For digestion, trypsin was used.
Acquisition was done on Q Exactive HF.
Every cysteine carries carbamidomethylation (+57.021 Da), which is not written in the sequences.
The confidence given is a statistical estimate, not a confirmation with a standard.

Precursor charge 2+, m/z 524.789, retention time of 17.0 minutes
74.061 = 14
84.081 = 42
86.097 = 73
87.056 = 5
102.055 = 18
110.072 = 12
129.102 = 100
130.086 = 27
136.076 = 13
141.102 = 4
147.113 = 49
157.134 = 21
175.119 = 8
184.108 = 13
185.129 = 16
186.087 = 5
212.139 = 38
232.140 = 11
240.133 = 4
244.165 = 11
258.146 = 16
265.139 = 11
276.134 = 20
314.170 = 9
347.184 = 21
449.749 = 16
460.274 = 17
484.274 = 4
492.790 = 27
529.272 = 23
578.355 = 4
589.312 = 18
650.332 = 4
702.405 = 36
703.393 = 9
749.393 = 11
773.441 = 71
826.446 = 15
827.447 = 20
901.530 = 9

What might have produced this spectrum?
M(ox)KALEIAEK [0.99]

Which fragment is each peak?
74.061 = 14 unassigned
84.081 = 42 Imm-K-NH3
86.097 = 73 Imm-L/I
87.056 = 5 unassigned
102.055 = 18 Imm-E
110.072 = 12 unassigned
129.102 = 100 y1-H2O
130.086 = 27 y1-NH3
136.076 = 13 unassigned
141.102 = 4 unassigned
147.113 = 49 y1
157.134 = 21 unassigned
175.119 = 8 unassigned
184.108 = 13 unassigned
185.129 = 16 unassigned
186.087 = 5 unassigned
212.139 = 38 b2-CH4SO
232.140 = 11 unassigned
240.133 = 4 unassigned
244.165 = 11 unassigned
258.146 = 16 y2-H2O
265.139 = 11 unassigned
276.134 = 20 b2
314.170 = 9 internal ALE
347.184 = 21 unassigned
449.749 = 16 unassigned
460.274 = 17 y4
484.274 = 4 unassigned
492.790 = 27 parent-CH4SO++
529.272 = 23 unassigned
578.355 = 4 unassigned
589.312 = 18 b5
650.332 = 4 unassigned
702.405 = 36 y6
703.393 = 9 unassigned
749.393 = 11 unassigned
773.441 = 71 y7
826.446 = 15 unassigned
827.447 = 20 unassigned
901.530 = 9 y8